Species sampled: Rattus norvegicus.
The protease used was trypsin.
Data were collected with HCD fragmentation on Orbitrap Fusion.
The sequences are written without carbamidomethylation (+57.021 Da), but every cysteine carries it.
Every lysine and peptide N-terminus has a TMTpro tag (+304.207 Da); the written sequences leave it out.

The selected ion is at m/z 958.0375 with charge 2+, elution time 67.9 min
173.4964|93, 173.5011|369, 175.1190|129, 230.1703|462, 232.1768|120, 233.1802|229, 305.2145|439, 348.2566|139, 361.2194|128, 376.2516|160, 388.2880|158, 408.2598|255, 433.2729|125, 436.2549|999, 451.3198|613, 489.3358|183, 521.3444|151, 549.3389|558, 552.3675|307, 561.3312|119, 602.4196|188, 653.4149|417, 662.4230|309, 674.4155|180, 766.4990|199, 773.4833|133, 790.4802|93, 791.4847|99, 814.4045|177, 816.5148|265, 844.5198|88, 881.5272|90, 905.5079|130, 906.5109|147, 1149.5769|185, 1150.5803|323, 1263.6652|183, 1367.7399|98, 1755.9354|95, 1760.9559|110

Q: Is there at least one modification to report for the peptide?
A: Negative.

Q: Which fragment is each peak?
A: intact tag at 305.21 | a1 at 408.26 | b1 at 436.25 | y1 at 451.32 | a2 at 521.34 | b2 at 549.34 | y2 at 552.37 | y3 at 653.41 | b3 at 662.42 | y4 at 766.50 | b4 at 790.48 | y5 at 881.53 | b5 at 905.51 | b5 13C at 906.51 | b7 at 1149.58

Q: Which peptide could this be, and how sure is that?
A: MILQDEDITTK
Match probability: 99%
Alternative assignments: none close

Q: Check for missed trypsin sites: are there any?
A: Missed sites: 0.

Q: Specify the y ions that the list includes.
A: y1, y2, y3, y4 and y5.